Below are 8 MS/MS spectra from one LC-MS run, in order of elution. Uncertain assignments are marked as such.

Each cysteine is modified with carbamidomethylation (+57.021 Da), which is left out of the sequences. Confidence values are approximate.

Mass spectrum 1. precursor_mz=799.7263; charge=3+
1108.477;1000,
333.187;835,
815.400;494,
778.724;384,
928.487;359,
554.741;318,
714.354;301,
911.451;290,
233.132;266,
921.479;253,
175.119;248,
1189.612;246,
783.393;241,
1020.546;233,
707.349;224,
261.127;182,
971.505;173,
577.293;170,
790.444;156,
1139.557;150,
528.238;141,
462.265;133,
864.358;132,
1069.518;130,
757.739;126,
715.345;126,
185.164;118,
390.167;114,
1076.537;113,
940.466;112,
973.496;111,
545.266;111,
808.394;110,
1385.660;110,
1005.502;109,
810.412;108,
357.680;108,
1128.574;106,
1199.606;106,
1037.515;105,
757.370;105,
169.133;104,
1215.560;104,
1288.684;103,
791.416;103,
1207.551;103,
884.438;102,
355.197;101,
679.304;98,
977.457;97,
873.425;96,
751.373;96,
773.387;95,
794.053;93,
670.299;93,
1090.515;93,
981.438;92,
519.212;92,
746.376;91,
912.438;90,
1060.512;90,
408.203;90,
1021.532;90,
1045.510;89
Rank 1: no peptide assigned
Precursor neutral mass: 2396.157 Da

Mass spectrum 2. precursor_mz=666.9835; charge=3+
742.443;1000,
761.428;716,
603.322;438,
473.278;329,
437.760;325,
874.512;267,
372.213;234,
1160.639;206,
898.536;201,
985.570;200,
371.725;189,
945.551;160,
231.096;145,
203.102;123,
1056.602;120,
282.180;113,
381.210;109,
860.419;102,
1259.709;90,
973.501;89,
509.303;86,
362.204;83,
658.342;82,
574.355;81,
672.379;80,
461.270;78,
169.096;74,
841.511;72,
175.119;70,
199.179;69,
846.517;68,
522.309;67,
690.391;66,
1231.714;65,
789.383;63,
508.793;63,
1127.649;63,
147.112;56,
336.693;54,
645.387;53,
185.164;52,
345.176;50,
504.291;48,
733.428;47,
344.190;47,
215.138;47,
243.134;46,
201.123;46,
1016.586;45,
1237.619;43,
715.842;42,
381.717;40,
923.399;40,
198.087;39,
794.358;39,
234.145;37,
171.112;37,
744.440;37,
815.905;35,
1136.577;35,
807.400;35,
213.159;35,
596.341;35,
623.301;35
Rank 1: TEIEAAM(ox)TYLAMGAHFAR (90%)
Share of listed intensity explained: 10%
Backbone bonds with an ion: 8 of 17
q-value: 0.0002
Taxon: Nasonia vitripennis
Precursor neutral mass: 1997.929 Da
Marked peaks:
742.443;1000 [unknown],
761.428;716 [unknown],
603.322;438 [unknown],
473.278;329 [unknown],
437.760;325 [unknown],
874.512;267 [unknown],
372.213;234 [unknown],
1160.639;206 [unknown],
898.536;201 [unknown],
985.570;200 [unknown],
371.725;189 [unknown],
945.551;160 [unknown],
231.096;145 [b2],
203.102;123 [a2],
1056.602;120 [unknown],
282.180;113 [unknown],
381.210;109 [unknown],
860.419;102 [y8],
1259.709;90 [unknown],
973.501;89 [y9],
509.303;86 [unknown],
362.204;83 [unknown],
658.342;82 [y6],
574.355;81 [unknown],
672.379;80 [unknown],
461.270;78 [unknown],
169.096;74 [unknown],
841.511;72 [unknown],
175.119;70 [y1],
199.179;69 [unknown],
846.517;68 [unknown],
522.309;67 [unknown],
690.391;66 [unknown],
1231.714;65 [unknown],
789.383;63 [y7],
508.793;63 [unknown],
1127.649;63 [unknown],
147.112;56 [unknown],
336.693;54 [unknown],
645.387;53 [unknown],
185.164;52 [unknown],
345.176;50 [unknown],
504.291;48 [unknown],
733.428;47 [unknown],
344.190;47 [unknown],
215.138;47 [unknown],
243.134;46 [unknown],
201.123;46 [unknown],
1016.586;45 [unknown],
1237.619;43 [y11],
715.842;42 [unknown],
381.717;40 [unknown],
923.399;40 [unknown],
198.087;39 [unknown],
794.358;39 [unknown],
234.145;37 [unknown],
171.112;37 [unknown],
744.440;37 [unknown],
815.905;35 [unknown],
1136.577;35 [y10],
807.400;35 [unknown],
213.159;35 [unknown],
596.341;35 [unknown],
623.301;35 [unknown]
Likely co-fragmented peptide: RYAIVSAIAASGVPALVQSK, 3+, precursor 667.72. Ions: y1 147.112, y2 234.145, y3 362.204, y4 461.270, b4 504.291, y5 574.355, b6 690.391, y7 742.443, b7 761.428, y8 841.511, b8 874.512, y9 898.536, b9 945.551, y10 985.570, b10 1016.586, y11 1056.602, y12 1127.649, b12 1160.639, b13 1259.709

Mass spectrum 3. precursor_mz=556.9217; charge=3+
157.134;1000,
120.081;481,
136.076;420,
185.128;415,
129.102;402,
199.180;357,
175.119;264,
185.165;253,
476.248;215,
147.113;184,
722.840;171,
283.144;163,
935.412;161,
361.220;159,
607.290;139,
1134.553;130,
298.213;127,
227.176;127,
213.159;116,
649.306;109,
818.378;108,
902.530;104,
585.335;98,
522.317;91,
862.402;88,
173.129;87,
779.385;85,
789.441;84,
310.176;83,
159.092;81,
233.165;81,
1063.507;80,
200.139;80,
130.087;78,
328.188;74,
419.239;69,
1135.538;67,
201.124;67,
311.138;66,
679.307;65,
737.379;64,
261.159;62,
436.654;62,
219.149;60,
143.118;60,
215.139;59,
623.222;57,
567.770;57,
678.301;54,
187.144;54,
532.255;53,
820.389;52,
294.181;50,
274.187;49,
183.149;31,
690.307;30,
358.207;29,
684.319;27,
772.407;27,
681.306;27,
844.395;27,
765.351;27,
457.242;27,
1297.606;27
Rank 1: unknown
Precursor neutral mass: 1667.743 Da
Some peaks fit a peptide that may have been co-isolated: ILFYAKDFDTFYK, 3+, precursor 557.62. Ions: y1 147.113, b2 227.176, y2 310.176, y3 457.242, y6 820.389, y7 935.412, y8 1063.507, y9 1134.553, y10 1297.606

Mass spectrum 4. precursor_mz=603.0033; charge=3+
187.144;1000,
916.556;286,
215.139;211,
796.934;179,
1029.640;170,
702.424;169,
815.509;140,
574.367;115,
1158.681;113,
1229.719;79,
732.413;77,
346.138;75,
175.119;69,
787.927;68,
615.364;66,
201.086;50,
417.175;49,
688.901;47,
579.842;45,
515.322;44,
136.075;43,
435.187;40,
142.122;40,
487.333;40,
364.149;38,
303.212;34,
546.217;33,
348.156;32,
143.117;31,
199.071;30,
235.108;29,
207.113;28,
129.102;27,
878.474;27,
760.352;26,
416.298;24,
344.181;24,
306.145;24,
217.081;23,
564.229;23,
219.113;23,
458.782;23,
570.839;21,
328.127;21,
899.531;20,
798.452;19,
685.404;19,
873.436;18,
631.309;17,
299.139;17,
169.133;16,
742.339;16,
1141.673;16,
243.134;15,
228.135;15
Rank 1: TIESFAELTLQSAIKR (99%)
Share of listed intensity explained: 90%
Backbone bonds with an ion: 14 of 15
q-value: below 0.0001
Taxon: Nasonia vitripennis
Precursor neutral mass: 1805.988 Da
Marked peaks:
187.144;1000 [a2],
916.556;286 [y8],
215.139;211 [b2],
796.934;179 [y14 2+],
1029.640;170 [y9],
702.424;169 [y6],
815.509;140 [y7],
574.367;115 [y5],
1158.681;113 [y10],
1229.719;79 [y11],
732.413;77 [y13 2+],
346.138;75 [internal ESF-H2O],
175.119;69 [y1],
787.927;68 [y14-H2O 2+],
615.364;66 [y11 2+],
201.086;50 [internal AE],
417.175;49 [unknown],
688.901;47 [y12 2+],
579.842;45 [y10 2+],
515.322;44 [y9 2+],
136.075;43 [unknown],
435.187;40 [internal ESFA],
142.122;40 [unknown],
487.333;40 [y4],
364.149;38 [internal ESF],
303.212;34 [y2],
546.217;33 [unknown],
348.156;32 [internal FAE],
143.117;31 [unknown],
199.071;30 [internal ES-H2O],
235.108;29 [internal SF],
207.113;28 [internal SF-CO],
129.102;27 [unknown],
878.474;27 [unknown],
760.352;26 [b7-H2O],
416.298;24 [y3],
344.181;24 [b3],
306.145;24 [internal SFA],
217.081;23 [internal ES],
564.229;23 [unknown],
219.113;23 [internal FA],
458.782;23 [y8 2+],
570.839;21 [y10-H2O 2+],
328.127;21 [unknown],
899.531;20 [y8-NH3],
798.452;19 [unknown],
685.404;19 [y6-NH3],
873.436;18 [b8-H2O],
631.309;17 [b6-H2O],
299.139;17 [unknown],
169.133;16 [unknown],
742.339;16 [unknown],
1141.673;16 [unknown],
243.134;15 [internal IE],
228.135;15 [unknown]

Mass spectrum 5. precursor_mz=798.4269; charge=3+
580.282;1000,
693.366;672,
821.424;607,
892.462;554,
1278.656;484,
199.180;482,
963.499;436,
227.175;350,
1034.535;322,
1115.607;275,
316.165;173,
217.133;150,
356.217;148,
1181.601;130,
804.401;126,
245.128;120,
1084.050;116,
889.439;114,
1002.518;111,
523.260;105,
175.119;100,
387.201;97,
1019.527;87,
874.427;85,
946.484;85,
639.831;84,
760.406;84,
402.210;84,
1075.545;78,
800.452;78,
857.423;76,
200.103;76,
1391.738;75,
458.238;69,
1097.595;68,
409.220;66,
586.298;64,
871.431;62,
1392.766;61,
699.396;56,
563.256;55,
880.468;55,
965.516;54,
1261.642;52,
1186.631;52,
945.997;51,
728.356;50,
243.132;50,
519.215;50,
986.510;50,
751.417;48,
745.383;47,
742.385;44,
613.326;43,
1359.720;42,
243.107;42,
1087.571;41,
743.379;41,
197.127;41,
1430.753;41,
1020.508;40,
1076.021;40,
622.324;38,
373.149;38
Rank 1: LLEFNQEKLPFAAAQIGNSFR (99%)
Share of listed intensity explained: 85%
Backbone bonds with an ion: 17 of 20
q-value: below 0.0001
Taxon: Nasonia vitripennis
Precursor neutral mass: 2392.259 Da
Marked peaks:
580.282;1000 [y5],
693.366;672 [y6],
821.424;607 [y7],
892.462;554 [y8],
1278.656;484 [y12],
199.180;482 [a2],
963.499;436 [y9],
227.175;350 [b2],
1034.535;322 [y10],
1115.607;275 [b9],
316.165;173 [internal PFA],
217.133;150 [internal PF-CO],
356.217;148 [b3],
1181.601;130 [y11],
804.401;126 [y7-NH3],
245.128;120 [internal PF],
1084.050;116 [y19 2+],
889.439;114 [unknown],
1002.518;111 [b8],
523.260;105 [y4],
175.119;100 [y1],
387.201;97 [internal PFAA],
1019.527;87 [y18 2+],
874.427;85 [b7],
946.484;85 [unknown],
639.831;84 [y12 2+],
760.406;84 [unknown],
402.210;84 [y7-H2O 2+],
1075.545;78 [unknown],
800.452;78 [unknown],
857.423;76 [unknown],
200.103;76 [internal AQ],
1391.738;75 [y13],
458.238;69 [internal PFAAA],
1097.595;68 [b9-H2O],
409.220;66 [y3],
586.298;64 [internal PFAAAQ],
871.431;62 [unknown],
1392.766;61 [unknown],
699.396;56 [unknown],
563.256;55 [y5-NH3],
880.468;55 [unknown],
965.516;54 [unknown],
1261.642;52 [unknown],
1186.631;52 [unknown],
945.997;51 [y17 2+],
728.356;50 [b6-NH3],
243.132;50 [internal LE],
519.215;50 [internal EFNQ],
986.510;50 [unknown],
751.417;48 [unknown],
745.383;47 [b6],
742.385;44 [unknown],
613.326;43 [unknown],
1359.720;42 [b11],
243.107;42 [internal NQ],
1087.571;41 [unknown],
743.379;41 [unknown],
197.127;41 [unknown],
1430.753;41 [b12],
1020.508;40 [unknown],
1076.021;40 [unknown],
622.324;38 [unknown],
373.149;38 [unknown]

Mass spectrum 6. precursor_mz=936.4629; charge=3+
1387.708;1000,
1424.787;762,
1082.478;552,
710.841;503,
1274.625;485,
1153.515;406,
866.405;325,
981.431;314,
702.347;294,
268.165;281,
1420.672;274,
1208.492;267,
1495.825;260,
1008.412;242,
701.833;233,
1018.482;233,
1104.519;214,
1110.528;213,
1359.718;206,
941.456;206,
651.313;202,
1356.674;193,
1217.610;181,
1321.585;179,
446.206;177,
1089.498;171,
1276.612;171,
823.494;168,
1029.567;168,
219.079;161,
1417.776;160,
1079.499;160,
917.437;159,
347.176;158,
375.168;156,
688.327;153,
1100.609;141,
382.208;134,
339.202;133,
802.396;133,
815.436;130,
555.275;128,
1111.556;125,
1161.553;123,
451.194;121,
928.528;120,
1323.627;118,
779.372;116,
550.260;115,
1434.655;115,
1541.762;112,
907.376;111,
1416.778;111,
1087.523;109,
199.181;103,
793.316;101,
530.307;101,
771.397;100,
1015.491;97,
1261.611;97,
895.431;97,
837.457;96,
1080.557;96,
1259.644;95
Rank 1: IYEMGPHLYLGLPGLATDSQTVM(ox)ER (99%)
Share of listed intensity explained: 52%
Backbone bonds with an ion: 15 of 24
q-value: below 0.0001
Taxon: Nasonia vitripennis
Precursor neutral mass: 2806.367 Da
Marked peaks:
1387.708;1000 [b12],
1424.787;762 [unknown],
1082.478;552 [y9],
710.841;503 [y13 2+],
1274.625;485 [b11],
1153.515;406 [y10],
866.405;325 [y7],
981.431;314 [y8],
702.347;294 [unknown],
268.165;281 [internal GLP],
1420.672;274 [y13],
1208.492;267 [unknown],
1495.825;260 [unknown],
1008.412;242 [unknown],
701.833;233 [y13-H2O 2+],
1018.482;233 [y9-CH4SO],
1104.519;214 [b9],
1110.528;213 [unknown],
1359.718;206 [a12],
941.456;206 [b8],
651.313;202 [y5],
1356.674;193 [y13-CH4SO],
1217.610;181 [b10],
1321.585;179 [unknown],
446.206;177 [unknown],
1089.498;171 [unknown],
1276.612;171 [unknown],
823.494;168 [unknown],
1029.567;168 [unknown],
219.079;161 [unknown],
1417.776;160 [unknown],
1079.499;160 [unknown],
917.437;159 [y8-CH4SO],
347.176;158 [unknown],
375.168;156 [unknown],
688.327;153 [unknown],
1100.609;141 [unknown],
382.208;134 [unknown],
339.202;133 [internal PGLA],
802.396;133 [unknown],
815.436;130 [unknown],
555.275;128 [internal PGLATD],
1111.556;125 [unknown],
1161.553;123 [unknown],
451.194;121 [y3],
928.528;120 [unknown],
1323.627;118 [y12],
779.372;116 [y6],
550.260;115 [y4],
1434.655;115 [unknown],
1541.762;112 [unknown],
907.376;111 [unknown],
1416.778;111 [unknown],
1087.523;109 [unknown],
199.181;103 [unknown],
793.316;101 [unknown],
530.307;101 [unknown],
771.397;100 [b14 2+],
1015.491;97 [unknown],
1261.611;97 [unknown],
895.431;97 [unknown],
837.457;96 [unknown],
1080.557;96 [unknown],
1259.644;95 [unknown]

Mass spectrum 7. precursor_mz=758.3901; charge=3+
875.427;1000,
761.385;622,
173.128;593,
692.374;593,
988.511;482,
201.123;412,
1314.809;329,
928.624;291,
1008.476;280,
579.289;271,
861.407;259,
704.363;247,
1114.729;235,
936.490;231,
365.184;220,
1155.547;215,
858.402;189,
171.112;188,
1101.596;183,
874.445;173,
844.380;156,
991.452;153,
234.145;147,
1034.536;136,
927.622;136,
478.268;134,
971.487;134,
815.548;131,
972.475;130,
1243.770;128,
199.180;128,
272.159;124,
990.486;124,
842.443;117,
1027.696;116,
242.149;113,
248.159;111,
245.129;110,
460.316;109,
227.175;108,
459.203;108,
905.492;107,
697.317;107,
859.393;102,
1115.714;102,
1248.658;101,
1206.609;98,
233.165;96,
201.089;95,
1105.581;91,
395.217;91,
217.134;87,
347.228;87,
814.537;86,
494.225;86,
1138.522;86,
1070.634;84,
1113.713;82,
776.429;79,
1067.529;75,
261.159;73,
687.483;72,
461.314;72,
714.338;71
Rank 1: HIAQELPFMTAENVIMAMVK (90%)
Share of listed intensity explained: 14%
Backbone bonds with an ion: 8 of 19
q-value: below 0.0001
Taxon: Nasonia vitripennis
Precursor neutral mass: 2272.148 Da
Marked peaks:
875.427;1000 [unknown],
761.385;622 [unknown],
173.128;593 [unknown],
692.374;593 [b6],
988.511;482 [unknown],
201.123;412 [unknown],
1314.809;329 [unknown],
928.624;291 [unknown],
1008.476;280 [unknown],
579.289;271 [b5],
861.407;259 [unknown],
704.363;247 [unknown],
1114.729;235 [unknown],
936.490;231 [b8],
365.184;220 [unknown],
1155.547;215 [unknown],
858.402;189 [unknown],
171.112;188 [unknown],
1101.596;183 [unknown],
874.445;173 [unknown],
844.380;156 [unknown],
991.452;153 [unknown],
234.145;147 [unknown],
1034.536;136 [y9],
927.622;136 [unknown],
478.268;134 [unknown],
971.487;134 [unknown],
815.548;131 [unknown],
972.475;130 [unknown],
1243.770;128 [unknown],
199.180;128 [unknown],
272.159;124 [unknown],
990.486;124 [unknown],
842.443;117 [unknown],
1027.696;116 [unknown],
242.149;113 [unknown],
248.159;111 [unknown],
245.129;110 [unknown],
460.316;109 [unknown],
227.175;108 [unknown],
459.203;108 [unknown],
905.492;107 [y8],
697.317;107 [unknown],
859.393;102 [unknown],
1115.714;102 [unknown],
1248.658;101 [unknown],
1206.609;98 [y11],
233.165;96 [unknown],
201.089;95 [unknown],
1105.581;91 [y10],
395.217;91 [b7 2+],
217.134;87 [unknown],
347.228;87 [unknown],
814.537;86 [unknown],
494.225;86 [unknown],
1138.522;86 [unknown],
1070.634;84 [unknown],
1113.713;82 [unknown],
776.429;79 [unknown],
1067.529;75 [b9],
261.159;73 [unknown],
687.483;72 [unknown],
461.314;72 [unknown],
714.338;71 [unknown]
Likely co-fragmented peptide: TVAESVLQLILVTK, 2+, precursor 757.46. Ions: b2 201.123, y2 248.159, b3 272.159, y3 347.228, y4 460.316, y7 814.537, y8 927.622

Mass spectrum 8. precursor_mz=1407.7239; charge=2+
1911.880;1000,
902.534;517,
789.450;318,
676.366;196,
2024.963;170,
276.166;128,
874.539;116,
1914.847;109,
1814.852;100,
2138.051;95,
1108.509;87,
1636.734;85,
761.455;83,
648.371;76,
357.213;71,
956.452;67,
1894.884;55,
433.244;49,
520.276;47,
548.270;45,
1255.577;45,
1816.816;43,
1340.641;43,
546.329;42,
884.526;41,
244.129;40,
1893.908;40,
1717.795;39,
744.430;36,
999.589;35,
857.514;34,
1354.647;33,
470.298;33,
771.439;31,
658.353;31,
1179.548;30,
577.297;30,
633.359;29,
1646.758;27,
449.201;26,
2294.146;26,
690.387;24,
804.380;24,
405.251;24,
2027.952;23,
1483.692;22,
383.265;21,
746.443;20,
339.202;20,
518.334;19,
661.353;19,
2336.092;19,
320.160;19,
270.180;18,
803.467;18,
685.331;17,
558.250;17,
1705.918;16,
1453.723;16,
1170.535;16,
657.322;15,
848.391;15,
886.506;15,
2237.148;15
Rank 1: no reliable match
Precursor neutral mass: 2813.433 Da

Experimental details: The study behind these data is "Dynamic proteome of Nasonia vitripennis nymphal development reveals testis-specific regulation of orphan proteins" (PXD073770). The sample was sourced from Nasonia vitripennis. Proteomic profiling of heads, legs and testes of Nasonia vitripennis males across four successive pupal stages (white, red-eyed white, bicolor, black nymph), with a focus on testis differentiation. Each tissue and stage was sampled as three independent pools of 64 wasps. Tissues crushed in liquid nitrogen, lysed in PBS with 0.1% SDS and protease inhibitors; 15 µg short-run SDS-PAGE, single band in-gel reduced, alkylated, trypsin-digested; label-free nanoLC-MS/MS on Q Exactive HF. Digestion enzyme: trypsin. For these measurements the instrument was Q Exactive HF.